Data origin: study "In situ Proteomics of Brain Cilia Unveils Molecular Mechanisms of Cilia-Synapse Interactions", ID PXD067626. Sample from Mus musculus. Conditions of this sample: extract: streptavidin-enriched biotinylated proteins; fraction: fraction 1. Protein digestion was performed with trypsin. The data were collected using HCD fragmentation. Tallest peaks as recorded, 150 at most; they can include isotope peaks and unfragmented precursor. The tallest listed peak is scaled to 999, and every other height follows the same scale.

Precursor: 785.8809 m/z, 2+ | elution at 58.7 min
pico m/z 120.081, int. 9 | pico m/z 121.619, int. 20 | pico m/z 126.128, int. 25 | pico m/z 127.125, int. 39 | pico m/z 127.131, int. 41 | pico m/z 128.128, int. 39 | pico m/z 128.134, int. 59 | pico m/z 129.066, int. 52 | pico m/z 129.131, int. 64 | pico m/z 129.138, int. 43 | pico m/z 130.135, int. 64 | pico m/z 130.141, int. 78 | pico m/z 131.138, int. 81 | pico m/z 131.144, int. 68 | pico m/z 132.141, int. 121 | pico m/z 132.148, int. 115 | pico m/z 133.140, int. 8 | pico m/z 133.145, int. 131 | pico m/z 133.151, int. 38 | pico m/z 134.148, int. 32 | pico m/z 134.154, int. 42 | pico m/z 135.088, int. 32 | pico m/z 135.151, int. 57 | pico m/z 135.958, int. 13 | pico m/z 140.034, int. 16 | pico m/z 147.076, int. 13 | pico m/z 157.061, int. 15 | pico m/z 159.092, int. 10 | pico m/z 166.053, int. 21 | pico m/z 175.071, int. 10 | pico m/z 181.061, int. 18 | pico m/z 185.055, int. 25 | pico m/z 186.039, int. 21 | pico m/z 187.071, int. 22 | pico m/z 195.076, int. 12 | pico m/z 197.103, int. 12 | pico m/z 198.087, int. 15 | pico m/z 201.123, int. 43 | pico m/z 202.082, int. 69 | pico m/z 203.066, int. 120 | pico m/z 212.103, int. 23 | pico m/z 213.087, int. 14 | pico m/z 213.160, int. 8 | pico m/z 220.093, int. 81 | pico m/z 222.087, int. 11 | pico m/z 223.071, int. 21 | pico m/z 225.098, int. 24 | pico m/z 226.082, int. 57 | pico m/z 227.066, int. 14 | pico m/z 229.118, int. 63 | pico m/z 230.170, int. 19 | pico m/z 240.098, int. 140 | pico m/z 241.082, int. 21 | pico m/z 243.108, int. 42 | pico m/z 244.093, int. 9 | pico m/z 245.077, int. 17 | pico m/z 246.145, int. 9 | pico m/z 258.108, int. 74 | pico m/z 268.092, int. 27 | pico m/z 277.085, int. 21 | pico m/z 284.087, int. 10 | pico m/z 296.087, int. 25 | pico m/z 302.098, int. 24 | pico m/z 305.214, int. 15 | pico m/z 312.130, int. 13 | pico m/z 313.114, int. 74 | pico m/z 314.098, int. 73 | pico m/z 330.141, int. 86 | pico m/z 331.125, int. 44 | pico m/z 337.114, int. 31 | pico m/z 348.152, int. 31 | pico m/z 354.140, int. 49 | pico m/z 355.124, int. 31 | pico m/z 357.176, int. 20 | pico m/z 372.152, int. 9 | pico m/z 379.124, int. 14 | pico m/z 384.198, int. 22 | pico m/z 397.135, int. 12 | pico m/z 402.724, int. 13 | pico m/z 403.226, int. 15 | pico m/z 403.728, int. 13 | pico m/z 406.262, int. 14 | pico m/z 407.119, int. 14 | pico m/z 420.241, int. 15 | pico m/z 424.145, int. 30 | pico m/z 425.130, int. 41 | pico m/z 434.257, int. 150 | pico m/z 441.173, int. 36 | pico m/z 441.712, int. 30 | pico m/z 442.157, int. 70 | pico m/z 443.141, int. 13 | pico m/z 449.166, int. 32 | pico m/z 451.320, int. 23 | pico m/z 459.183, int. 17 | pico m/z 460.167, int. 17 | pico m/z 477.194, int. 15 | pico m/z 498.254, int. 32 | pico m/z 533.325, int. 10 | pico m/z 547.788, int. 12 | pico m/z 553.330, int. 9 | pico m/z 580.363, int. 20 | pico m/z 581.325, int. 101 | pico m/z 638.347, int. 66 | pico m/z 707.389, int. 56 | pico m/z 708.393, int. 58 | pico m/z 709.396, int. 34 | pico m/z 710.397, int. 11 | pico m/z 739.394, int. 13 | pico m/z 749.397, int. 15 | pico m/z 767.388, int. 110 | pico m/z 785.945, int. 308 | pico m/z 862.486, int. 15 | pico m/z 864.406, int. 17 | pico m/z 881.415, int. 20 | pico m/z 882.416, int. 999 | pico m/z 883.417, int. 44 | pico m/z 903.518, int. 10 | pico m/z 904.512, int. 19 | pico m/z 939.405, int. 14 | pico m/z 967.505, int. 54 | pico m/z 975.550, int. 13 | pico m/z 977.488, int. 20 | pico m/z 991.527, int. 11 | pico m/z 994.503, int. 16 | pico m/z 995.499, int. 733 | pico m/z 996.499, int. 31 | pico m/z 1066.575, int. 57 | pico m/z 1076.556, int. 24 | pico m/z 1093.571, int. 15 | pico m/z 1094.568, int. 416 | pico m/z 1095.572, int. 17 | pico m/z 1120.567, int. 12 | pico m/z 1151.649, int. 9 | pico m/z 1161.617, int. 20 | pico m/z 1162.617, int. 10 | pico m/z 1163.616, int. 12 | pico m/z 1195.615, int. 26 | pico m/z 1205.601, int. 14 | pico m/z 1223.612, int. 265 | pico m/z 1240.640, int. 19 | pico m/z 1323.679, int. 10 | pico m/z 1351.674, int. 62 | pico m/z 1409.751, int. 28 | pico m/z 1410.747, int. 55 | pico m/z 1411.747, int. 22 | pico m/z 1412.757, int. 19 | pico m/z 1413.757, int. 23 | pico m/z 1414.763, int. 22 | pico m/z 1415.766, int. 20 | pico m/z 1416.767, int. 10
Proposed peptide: (tmtpro)-EFGEDLVEQNS - near certain, 99%
Formula: C61[13C]7H104N14[15N]2O26
Precursor mass error: -0.7 ppm
Explained intensity: 72%
Cleavages seen: 9 of 10
Protein match: mRNA cap guanine-N(7) methyltransferase (Rnmt, Q9D0L8)
Protein's organism: Mus musculus
Precursor neutral mass: 1569.747 Da
Peptide ends: one end was not made by the enzyme
Ions assigned: 882.42 is b5 | 995.50 is b6 | 1094.57 is b7 | 1223.61 is b8 | 434.26 is b1 | 240.10 is internal-EQ-H2O | 133.15 is reporter | 132.14 is reporter | 203.07 is y2-NH3 | 132.15 is reporter | 767.39 is b4 | 581.33 is b2 | 330.14 is y3-H2O | 220.09 is y2 | 131.14 is reporter | 130.14 is reporter | 258.11 is internal-EQ | 202.08 is y2-H2O | 131.14 is reporter | 638.35 is b3 | 129.13 is reporter | 130.14 is reporter | 229.12 is internal-DL | 1351.67 is b9 | 128.13 is reporter | 1066.58 is a7 | 135.15 is reporter | 967.51 is a6 | 354.14 is internal-EQN-H2O | 883.42 is b5 iso1 | 331.13 is y3-NH3 | 129.14 is reporter | 201.12 is internal-DL-CO | 134.15 is reporter | 243.11 is internal-QN | 127.13 is reporter | 127.13 is reporter | 128.13 is reporter | 133.15 is reporter | 449.17 is internal-FGED | 134.15 is reporter | 348.15 is y3 | 996.50 is b6 iso1 | 1195.62 is a8 | 126.13 is reporter | 1076.56 is b7-H2O | 302.10 is internal-GED | 187.07 is internal-GE | 357.18 is internal-VEQ | 977.49 is b6-H2O | 459.18 is y4-H2O | 245.08 is internal-ED | 864.41 is b5-H2O | 1095.57 is b7 iso1 | 460.17 is y4-NH3 | 305.21 is whole tag | 477.19 is y4 | 1205.60 is b8-H2O | 227.07 is internal-ED-H2O | 406.26 is a1 | 739.39 is a4 | 1323.68 is a9 | 284.09 is internal-GED-H2O | 120.08 is F immonium | 372.15 is internal-EQN | 553.33 is a2 | 213.16 is internal-LV | 133.14 is reporter